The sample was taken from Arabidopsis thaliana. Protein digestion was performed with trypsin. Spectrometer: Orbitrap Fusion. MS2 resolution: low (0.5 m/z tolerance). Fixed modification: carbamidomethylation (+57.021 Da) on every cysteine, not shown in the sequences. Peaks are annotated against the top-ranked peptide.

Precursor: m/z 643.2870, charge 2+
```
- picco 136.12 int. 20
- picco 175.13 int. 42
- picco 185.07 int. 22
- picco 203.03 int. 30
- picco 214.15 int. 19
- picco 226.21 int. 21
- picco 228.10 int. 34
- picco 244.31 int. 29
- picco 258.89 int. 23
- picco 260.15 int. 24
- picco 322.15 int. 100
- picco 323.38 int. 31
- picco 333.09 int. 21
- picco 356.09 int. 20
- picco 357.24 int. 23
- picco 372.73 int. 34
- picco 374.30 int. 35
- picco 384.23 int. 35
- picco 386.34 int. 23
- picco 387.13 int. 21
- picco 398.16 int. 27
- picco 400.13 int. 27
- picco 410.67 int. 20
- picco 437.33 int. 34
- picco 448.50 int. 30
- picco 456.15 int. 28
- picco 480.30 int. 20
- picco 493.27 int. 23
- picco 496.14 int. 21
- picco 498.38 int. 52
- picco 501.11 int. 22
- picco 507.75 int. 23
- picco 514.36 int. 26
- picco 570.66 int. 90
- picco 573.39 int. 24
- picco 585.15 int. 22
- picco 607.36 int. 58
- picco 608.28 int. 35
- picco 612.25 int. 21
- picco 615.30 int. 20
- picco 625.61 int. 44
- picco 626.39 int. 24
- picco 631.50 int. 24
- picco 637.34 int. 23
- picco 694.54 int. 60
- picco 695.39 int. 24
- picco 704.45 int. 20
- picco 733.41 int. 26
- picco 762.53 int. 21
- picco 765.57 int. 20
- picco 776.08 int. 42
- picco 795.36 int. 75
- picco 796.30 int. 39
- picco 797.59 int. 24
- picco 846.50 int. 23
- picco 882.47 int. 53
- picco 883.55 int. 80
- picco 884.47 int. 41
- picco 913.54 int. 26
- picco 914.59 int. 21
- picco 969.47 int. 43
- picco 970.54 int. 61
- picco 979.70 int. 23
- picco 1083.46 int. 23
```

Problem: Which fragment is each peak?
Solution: y1 or a2 175.13, b2-H2O 185.07, b2 203.03, y2 322.15, b4-H2O 386.34, y7^2+ 398.16, y3 437.33, y5 607.36, y6 694.54, y6 isotope 695.39, y7 795.36, y7 isotope 796.30, y8 882.47, y9 969.47, y10 1083.46

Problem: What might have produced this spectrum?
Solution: DSNSSTSGIDFR - 99%

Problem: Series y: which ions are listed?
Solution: y2, y3, y5, y6, y7, y8, y9 and y10.

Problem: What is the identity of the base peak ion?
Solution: The ion at m/z 322.15 is y2, corresponding to the last 2 residues (FR), charge 1+.